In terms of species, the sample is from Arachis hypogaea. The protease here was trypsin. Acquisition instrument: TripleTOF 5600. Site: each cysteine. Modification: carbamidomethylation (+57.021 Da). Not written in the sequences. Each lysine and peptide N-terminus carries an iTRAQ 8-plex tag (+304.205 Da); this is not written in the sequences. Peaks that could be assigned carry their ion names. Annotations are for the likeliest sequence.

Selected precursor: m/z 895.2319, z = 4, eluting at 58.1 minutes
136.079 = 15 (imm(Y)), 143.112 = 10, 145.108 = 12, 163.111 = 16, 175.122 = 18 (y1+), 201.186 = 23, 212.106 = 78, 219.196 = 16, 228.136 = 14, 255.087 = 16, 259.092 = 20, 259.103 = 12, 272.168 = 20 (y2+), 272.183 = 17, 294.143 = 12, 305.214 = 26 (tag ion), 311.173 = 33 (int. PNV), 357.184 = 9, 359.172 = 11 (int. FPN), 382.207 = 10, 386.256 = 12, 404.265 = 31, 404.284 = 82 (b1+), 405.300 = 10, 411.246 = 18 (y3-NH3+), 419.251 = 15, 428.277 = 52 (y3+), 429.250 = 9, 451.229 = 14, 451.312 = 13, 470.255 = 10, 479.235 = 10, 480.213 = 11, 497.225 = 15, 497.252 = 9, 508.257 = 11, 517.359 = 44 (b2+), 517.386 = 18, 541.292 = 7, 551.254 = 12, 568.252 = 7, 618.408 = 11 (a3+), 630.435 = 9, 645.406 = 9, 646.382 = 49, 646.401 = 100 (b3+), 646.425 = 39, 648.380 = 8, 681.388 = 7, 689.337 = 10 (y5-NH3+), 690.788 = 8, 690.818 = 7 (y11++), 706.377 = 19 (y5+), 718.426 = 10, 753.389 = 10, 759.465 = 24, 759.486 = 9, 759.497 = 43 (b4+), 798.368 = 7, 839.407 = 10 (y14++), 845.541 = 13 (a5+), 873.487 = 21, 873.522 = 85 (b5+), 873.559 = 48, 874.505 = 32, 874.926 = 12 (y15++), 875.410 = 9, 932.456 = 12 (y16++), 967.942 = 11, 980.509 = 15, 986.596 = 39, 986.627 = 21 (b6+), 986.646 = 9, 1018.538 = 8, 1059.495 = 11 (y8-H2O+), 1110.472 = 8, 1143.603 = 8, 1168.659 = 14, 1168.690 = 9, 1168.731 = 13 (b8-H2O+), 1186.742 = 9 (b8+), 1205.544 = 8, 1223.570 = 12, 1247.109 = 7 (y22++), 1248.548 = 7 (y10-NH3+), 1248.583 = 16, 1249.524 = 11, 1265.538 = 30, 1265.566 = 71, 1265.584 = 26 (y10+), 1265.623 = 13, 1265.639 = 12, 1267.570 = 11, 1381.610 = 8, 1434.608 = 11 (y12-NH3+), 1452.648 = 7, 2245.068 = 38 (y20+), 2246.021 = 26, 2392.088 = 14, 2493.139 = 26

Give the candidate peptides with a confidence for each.
VLEINLVTFPNVADAILAN[Deamidated]GMFSHYDRPR (confidence 95%)